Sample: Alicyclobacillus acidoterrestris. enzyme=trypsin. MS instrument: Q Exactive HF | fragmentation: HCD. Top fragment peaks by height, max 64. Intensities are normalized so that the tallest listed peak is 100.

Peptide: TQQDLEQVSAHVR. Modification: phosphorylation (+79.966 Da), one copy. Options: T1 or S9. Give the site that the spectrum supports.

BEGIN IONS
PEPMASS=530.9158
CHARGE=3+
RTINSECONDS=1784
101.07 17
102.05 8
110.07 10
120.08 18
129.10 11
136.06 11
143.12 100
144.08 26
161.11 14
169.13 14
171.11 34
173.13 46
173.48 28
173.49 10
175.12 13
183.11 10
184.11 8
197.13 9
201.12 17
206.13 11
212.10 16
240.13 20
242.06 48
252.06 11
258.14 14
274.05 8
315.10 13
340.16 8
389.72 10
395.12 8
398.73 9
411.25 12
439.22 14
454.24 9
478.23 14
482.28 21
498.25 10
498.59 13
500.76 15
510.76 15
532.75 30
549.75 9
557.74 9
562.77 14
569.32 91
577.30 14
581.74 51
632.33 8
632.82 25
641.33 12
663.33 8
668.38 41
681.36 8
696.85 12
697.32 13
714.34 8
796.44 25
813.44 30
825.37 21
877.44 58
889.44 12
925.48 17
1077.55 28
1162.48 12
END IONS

The fragment evidence, y5 at 569.32, y6 at 668.38 and y7 at 796.44, agrees with T1 but not with S9. Modified at T1: T(+79.97)QQDLEQVSAHVR.

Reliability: very strong
Peak identities: 101.07 = Q immonium; 102.05 = E immonium; 110.07 = H immonium; 175.12 = y1; 206.13 = y3^2; 212.10 = b2-98; 240.13 = internal VSA-18; 258.14 = internal VSA; 340.16 = b3-98; 389.72 = y7-18^2; 398.73 = y7^2; 411.25 = y3; 454.24 = y8-18^2; 482.28 = y4; 498.25 = parent-98^3; 498.59 = parent-98^3 iso1; 569.32 = y5; 577.30 = y10^2; 632.33 = y11-18^2; 632.82 = y11-17^2; 641.33 = y11^2; 668.38 = y6; 696.85 = y12-17^2; 697.32 = b6-98; 796.44 = y7; 825.37 = b7-98; 925.48 = y8; 1162.48 = b10-18